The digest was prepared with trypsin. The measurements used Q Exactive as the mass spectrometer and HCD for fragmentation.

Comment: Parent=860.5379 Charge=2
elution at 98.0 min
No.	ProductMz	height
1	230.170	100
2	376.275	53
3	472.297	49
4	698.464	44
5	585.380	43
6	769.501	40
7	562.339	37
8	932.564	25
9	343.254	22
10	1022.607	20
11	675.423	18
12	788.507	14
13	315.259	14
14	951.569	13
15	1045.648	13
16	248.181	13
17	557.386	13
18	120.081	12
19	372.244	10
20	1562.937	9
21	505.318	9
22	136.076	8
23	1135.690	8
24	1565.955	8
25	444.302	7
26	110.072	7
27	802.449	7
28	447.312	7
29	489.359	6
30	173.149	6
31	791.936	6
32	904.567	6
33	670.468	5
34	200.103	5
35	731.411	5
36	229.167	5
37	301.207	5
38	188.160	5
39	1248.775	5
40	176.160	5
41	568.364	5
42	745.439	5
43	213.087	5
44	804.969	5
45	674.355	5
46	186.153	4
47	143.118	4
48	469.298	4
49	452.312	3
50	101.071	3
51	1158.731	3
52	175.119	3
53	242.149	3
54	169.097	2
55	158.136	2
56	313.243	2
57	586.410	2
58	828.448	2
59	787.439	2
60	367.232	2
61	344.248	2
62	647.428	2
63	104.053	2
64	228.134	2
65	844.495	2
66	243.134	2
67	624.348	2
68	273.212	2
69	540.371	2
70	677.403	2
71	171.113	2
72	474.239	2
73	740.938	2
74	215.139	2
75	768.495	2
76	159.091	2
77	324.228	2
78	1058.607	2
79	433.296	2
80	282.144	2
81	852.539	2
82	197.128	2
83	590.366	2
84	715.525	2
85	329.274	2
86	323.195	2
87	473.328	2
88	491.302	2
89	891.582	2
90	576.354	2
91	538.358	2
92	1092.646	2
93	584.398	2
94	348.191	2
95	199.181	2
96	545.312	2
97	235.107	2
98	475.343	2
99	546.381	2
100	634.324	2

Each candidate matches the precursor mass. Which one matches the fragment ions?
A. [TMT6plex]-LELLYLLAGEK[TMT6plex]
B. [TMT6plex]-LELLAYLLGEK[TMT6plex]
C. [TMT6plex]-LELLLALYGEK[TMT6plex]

Choose B, [TMT6plex]-LELLAYLLGEK[TMT6plex].

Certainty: confident
Fragment ions: 136.076 (Imm-Y), 143.118 (internal LG-CO), 171.113 (internal LG), 215.139 (internal EL-CO), 230.170 (tag ion), 235.107 (internal AY), 243.134 (internal EL), 315.259 (a1), 343.254 (b1), 348.191 (internal LAY), 376.275 (y1), 444.302 (a2), 472.297 (b2), 505.318 (y2), 545.312 (y3-NH3), 557.386 (a3), 562.339 (y3), 585.380 (b3), 670.468 (a4), 675.423 (y4), 698.464 (b4), 769.501 (b5), 788.507 (y5), 904.567 (a6), 932.564 (b6), 951.569 (y6), 1022.607 (y7), 1045.648 (b7), 1135.690 (y8), 1158.731 (b8), 1248.775 (y9)